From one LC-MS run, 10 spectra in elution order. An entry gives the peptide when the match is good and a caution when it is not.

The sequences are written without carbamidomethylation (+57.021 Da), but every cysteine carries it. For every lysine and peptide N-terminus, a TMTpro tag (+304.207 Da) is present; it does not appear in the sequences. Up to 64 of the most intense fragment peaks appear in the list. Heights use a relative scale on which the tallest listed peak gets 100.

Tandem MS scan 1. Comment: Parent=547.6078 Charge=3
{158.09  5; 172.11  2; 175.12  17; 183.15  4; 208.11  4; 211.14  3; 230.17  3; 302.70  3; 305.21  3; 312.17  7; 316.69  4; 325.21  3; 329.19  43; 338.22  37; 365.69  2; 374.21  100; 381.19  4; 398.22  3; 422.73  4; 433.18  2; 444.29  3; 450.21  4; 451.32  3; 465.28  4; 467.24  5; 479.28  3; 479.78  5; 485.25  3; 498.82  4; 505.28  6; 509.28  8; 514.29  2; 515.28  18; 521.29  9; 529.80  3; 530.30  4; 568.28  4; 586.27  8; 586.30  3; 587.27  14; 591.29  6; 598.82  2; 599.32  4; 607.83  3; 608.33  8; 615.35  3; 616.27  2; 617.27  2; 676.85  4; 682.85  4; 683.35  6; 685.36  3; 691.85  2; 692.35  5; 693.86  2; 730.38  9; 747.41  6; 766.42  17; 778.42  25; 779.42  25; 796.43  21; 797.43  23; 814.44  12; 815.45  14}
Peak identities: 158.09 y1-NH3; 175.12 y1; 183.15 int. PL-CO; 211.14 int. PL; 305.21 tag ion; 312.17 y3-NH3; 316.69 b3++; 329.19 y3; 365.69 b4-NH3++; 374.21 b4++; 398.22 y4-H3PO4; 422.73 b5++; 479.28 b6++; 485.25 y5-H3PO4; 521.29 b7-NH3++; 529.80 b7++; 530.30 b7++ isotope; 586.30 y6-H3PO4; 607.83 b9-H3PO4++; 615.35 b3-NH3; 730.38 b4-NH3; 747.41 b4; 796.43 y8-H3PO4
Sequence: RGNDPLTSS(ph)PGR (95%); else RGNDPLTS(ph)SPGR (5%)
The peaks do not settle the modification site.
Measured neutral mass: 1639.802 Da

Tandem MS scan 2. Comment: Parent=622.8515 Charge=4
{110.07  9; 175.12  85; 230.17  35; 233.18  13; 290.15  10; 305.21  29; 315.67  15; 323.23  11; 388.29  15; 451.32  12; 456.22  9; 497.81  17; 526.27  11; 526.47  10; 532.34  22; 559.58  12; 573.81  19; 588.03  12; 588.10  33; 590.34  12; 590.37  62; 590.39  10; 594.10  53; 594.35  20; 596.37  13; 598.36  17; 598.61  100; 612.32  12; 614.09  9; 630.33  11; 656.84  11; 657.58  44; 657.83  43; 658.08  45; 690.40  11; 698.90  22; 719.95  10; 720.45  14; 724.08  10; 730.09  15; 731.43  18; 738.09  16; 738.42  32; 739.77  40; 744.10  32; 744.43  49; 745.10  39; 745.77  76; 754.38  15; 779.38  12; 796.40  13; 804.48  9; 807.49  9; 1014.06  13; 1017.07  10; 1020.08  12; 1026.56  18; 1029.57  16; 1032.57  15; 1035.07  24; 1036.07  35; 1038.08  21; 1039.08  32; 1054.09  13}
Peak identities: 175.12 y1; 290.15 y2; 305.21 tag ion; 315.67 y5++; 497.81 b4++; 532.34 b7+++; 598.36 prec-H3PO4++++; 612.32 y5-H2O; 630.33 y5; 698.90 y10-H3PO4++; 796.40 y7-H3PO4
Sequence: AGKEPAKPS(ph)PSRDR (90%)
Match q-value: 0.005 | Measured neutral mass: 2487.377 Da

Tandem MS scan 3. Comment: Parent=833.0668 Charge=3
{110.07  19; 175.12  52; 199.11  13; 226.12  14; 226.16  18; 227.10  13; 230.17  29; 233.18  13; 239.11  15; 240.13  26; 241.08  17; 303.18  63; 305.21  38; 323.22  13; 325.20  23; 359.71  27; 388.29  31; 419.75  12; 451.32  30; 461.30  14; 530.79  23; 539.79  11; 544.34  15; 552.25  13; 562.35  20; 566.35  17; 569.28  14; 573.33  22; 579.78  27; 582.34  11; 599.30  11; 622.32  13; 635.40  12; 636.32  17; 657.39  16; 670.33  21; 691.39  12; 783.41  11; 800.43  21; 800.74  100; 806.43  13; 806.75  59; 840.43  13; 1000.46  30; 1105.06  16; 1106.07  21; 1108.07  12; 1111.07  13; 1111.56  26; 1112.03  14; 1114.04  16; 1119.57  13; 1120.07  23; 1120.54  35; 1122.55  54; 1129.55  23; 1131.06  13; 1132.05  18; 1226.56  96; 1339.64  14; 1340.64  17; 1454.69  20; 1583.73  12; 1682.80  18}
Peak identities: 110.07 imm. H; 175.12 y1; 303.18 y2; 305.21 tag ion; 325.20 b3++; 359.71 b4-H3PO4++; 530.79 b7-H3PO4++; 552.25 y4-NH3; 569.28 y4; 579.78 b7++; 636.32 b8++; 670.33 y5; 783.41 y6; 840.43 y7; 1000.46 y8; 1226.56 y10; 1339.64 y11; 1340.64 y11 isotope
Sequence: STRS(ph)VENLPECGITHEQR (75%); else S(ph)TRSVENLPECGITHEQR (20%)
The peaks do not settle the modification site.
Measured neutral mass: 2496.179 Da

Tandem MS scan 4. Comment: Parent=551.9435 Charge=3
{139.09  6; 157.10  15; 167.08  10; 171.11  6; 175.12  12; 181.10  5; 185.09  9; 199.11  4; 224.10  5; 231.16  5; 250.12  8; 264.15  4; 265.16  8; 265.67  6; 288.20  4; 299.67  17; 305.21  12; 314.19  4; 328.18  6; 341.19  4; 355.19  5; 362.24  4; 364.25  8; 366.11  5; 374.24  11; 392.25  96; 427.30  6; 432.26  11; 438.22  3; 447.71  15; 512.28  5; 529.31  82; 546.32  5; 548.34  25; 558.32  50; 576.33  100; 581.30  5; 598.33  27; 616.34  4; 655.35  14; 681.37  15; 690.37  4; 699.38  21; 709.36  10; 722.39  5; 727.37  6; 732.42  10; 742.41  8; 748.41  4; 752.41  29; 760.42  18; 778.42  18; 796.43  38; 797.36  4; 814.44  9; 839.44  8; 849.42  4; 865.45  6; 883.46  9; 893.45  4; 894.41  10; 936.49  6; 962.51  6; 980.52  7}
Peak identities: 157.10 int. PS-CO; 167.08 int. PS-H2O; 171.11 int. PT-CO; 175.12 y1; 181.10 int. PT-H2O; 185.09 int. PS; 199.11 int. PT; 265.16 y5++; 288.20 y2; 299.67 y6-H3PO4++; 305.21 tag ion; 364.25 a1; 366.11 int. PTS(ph); 392.25 b1; 432.26 y4; 447.71 y8++; 512.28 y5-NH3; 529.31 y5; 548.34 a3; 558.32 b3-H2O; 576.33 b3; 598.33 y6-H3PO4; 699.38 y7-H3PO4; 732.42 a5; 742.41 b5-H2O; 760.42 b5; 796.43 y8-H3PO4; 797.36 y7; 883.46 y9-H3PO4; 894.41 y8; 980.52 y10-H3PO4
Sequence: SPSPSPTS(ph)PGSLR (95%)
Measured neutral mass: 1652.809 Da

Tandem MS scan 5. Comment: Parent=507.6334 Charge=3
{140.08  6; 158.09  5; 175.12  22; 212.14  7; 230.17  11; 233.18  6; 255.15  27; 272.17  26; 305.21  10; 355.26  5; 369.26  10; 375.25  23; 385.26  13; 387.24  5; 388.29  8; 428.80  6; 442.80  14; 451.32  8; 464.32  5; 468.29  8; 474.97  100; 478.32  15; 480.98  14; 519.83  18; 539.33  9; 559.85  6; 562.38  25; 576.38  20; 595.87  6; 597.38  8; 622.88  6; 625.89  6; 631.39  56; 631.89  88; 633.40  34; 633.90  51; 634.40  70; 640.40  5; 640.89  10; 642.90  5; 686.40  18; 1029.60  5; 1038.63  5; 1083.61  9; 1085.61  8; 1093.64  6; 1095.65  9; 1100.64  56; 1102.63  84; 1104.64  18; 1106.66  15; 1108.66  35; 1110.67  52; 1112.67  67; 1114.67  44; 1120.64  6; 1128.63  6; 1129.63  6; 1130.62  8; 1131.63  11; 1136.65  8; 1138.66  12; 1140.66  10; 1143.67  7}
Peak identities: 158.09 y1-NH3; 175.12 y1; 255.15 y2-NH3; 272.17 y2; 305.21 tag ion; 369.26 b1++; 385.26 y3; 442.80 b2++; 468.29 y4-H3PO4; 474.97 prec-H3PO4+++; 478.32 b3++; 519.83 b4-H3PO4++; 539.33 y5-H3PO4; 576.38 b5-H3PO4++; 686.40 y6-H3PO4
Sequence: KFAT(ph)LPR (99%)
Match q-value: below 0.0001 | Measured neutral mass: 1519.878 Da

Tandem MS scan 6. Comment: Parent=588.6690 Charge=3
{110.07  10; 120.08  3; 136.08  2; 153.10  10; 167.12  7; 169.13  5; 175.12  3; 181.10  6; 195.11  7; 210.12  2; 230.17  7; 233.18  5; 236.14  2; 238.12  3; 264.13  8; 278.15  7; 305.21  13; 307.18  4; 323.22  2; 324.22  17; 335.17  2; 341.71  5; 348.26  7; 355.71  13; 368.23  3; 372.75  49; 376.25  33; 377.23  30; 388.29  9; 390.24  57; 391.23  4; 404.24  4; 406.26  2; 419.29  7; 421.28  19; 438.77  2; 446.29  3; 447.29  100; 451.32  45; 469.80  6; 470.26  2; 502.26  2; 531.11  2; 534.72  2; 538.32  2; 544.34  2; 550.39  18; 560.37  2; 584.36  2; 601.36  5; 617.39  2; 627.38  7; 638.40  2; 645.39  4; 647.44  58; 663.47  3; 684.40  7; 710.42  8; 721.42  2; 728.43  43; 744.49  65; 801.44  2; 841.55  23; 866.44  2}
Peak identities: 167.12 int. PP-CO; 195.11 int. PP; 305.21 tag ion; 324.22 y3++; 348.26 a1; 372.75 y4++; 376.25 b1; 391.23 int. PPPV; 419.29 a2; 421.28 y5++; 447.29 b2; 451.32 y1; 469.80 y6++; 544.34 b3; 550.39 y2; 617.39 a4; 627.38 b4-H2O; 645.39 b4; 647.44 y3; 728.43 b5-H3PO4; 744.49 y4; 841.55 y5
Sequence: AAPTT(ph)PPPPVK (98%)
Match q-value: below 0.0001 | Measured neutral mass: 1762.985 Da

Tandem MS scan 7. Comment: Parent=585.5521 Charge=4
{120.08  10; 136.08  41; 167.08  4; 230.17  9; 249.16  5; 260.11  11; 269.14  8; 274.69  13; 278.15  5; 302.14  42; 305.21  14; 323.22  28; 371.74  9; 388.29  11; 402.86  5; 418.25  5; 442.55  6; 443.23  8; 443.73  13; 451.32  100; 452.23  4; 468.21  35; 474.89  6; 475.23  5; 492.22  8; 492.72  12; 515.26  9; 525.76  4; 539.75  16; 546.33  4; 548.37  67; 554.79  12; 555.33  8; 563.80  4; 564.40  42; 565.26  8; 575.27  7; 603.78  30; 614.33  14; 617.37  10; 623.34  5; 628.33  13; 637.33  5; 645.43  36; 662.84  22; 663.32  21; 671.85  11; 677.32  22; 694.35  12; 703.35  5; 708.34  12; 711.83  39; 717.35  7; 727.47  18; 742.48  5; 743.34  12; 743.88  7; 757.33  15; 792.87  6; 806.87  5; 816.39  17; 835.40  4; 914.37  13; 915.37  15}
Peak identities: 120.08 imm. F; 136.08 imm. Y; 305.21 tag ion; 402.86 b8+++; 451.32 y1; 475.23 b5++; 492.22 int. PHEAG; 539.75 b6++; 554.79 b8-H3PO4++; 564.40 y2; 575.27 b7++; 603.78 b8++; 617.37 b3-H3PO4; 628.33 b9-H3PO4++; 677.32 b9++; 708.34 b10-H3PO4++; 727.47 y3; 757.33 b10++; 806.87 b11++
Sequence: SRS(ph)PHEAGFCVYLK (80%); else S(ph)RSPHEAGFCVYLK (20%)
The peaks do not settle the modification site.
Measured neutral mass: 2338.179 Da

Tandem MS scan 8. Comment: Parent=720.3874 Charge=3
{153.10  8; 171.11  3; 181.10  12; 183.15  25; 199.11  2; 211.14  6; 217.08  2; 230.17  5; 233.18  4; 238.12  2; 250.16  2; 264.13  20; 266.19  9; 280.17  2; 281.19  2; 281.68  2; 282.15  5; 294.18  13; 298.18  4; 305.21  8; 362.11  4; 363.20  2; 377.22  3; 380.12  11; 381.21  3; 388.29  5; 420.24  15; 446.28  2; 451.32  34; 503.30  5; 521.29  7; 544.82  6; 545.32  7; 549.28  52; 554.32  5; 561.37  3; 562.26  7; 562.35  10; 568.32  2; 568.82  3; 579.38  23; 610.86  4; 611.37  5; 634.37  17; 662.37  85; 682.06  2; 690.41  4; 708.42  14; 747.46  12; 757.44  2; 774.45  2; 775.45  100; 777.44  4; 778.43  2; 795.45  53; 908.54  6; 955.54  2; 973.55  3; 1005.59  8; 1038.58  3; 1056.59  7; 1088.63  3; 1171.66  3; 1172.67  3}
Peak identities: 171.11 int. PT-CO; 181.10 int. PT-H2O; 183.15 int. LP-CO; 199.11 int. PT; 211.14 int. LP; 217.08 int. SE; 280.17 int. PIS-H2O; 281.68 y2-NH3++; 298.18 int. PIS; 305.21 tag ion; 362.11 int. PTT(ph)-H2O; 380.12 int. PTT(ph); 420.24 b1; 451.32 y1; 503.30 y6++; 521.29 a2; 544.82 y7-H3PO4++; 545.32 y7-H3PO4++ isotope; 549.28 b2; 561.37 y2-H2O; 562.35 y2-NH3; 579.38 y2; 634.37 a3; 662.37 b3; 690.41 y3-H2O; 708.42 y3; 747.46 a4; 757.44 b4-H2O; 775.45 b4; 777.44 y4-H2O; 778.43 y4-NH3; 795.45 y4; 908.54 y5; 955.54 b6-H2O; 973.55 b6; 1005.59 y6; 1056.59 b7-H3PO4; 1088.63 y7-H3PO4
Sequence: DEILPTT(ph)PISEQK (99%)
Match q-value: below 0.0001 | Measured neutral mass: 2158.140 Da

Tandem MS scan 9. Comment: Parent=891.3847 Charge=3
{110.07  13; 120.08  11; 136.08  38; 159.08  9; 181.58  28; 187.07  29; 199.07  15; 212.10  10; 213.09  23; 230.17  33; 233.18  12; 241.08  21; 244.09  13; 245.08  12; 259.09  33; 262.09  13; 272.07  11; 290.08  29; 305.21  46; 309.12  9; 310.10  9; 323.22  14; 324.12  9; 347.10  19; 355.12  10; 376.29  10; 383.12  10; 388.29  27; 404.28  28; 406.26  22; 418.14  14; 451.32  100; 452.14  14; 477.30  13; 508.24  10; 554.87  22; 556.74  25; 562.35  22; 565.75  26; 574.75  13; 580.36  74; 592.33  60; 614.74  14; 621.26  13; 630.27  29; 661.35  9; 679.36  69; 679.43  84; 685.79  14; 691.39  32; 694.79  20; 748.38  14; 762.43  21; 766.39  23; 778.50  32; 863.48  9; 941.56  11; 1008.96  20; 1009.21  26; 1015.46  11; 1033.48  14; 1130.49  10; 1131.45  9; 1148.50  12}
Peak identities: 136.08 imm. Y; 305.21 tag ion; 406.26 b1; 451.32 y1; 477.30 b2; 562.35 y2-H2O; 580.36 y2; 592.33 b3; 661.35 b4-H2O; 679.36 b4; 679.43 y3; 748.38 b5-H2O; 766.39 b5; 778.50 y4; 941.56 y5; 1131.45 b8-H3PO4
Sequence: TADSSS(ph)S(ph)EDEEEYVVEK (90%)
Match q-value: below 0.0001 | Measured neutral mass: 2671.132 Da

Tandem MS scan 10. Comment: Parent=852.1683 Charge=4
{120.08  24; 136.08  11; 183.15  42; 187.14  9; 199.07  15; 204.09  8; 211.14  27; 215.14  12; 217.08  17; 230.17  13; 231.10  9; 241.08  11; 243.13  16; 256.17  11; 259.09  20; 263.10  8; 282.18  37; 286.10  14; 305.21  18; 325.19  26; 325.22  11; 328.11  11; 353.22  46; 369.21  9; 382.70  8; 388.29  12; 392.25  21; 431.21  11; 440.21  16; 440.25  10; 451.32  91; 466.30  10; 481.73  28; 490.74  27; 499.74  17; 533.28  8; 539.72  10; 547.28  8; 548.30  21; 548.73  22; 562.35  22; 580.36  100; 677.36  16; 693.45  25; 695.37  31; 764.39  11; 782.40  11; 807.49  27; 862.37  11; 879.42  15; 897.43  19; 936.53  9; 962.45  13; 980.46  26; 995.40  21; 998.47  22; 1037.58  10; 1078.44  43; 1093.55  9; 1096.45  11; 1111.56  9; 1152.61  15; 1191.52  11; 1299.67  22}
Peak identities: 120.08 imm. F; 183.15 int. PI-CO; 187.14 int. TL-CO; 199.07 int. DT-H2O; 211.14 int. PI; 215.14 int. TL; 217.08 int. DT; 231.10 int. TE; 241.08 int. EE-H2O; 243.13 int. LE; 256.17 int. IAA; 259.09 int. EE; 263.10 int. FD; 282.18 int. PIA; 305.21 tag ion; 353.22 int. PIAA; 369.21 int. SPIA; 392.25 b1; 451.32 y1; 466.30 int. PIAAI; 548.30 b3-H3PO4; 562.35 y2-H2O; 580.36 y2; 693.45 y3; 695.37 b4-H3PO4; 782.40 b5-H3PO4; 807.49 y4; 862.37 b5-H2O; 897.43 b6-H3PO4; 936.53 y5; 995.40 b6; 998.47 b7-H3PO4; 1037.58 y6; 1078.44 b7-H2O; 1096.45 b7; 1111.56 b8-H3PO4; 1152.61 y7; 1191.52 b8-H2O; 1299.67 y8
Sequence: SSS(ph)FSDTLEESSPIAAIFDTENLEK (50%); else SS(ph)SFSDTLEESSPIAAIFDTENLEK (45%)
The peaks do not settle the modification site.
Measured neutral mass: 3404.644 Da

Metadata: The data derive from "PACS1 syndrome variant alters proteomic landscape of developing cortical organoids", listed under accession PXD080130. This one is from Homo sapiens. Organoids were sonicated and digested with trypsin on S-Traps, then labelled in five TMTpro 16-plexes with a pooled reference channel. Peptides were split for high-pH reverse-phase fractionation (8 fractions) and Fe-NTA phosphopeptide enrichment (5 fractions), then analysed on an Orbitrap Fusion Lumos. Recorded for this sample: material: cortical organoids. The enzyme used for digestion was trypsin. Instrument = Orbitrap Fusion Lumos; fragmentation = HCD.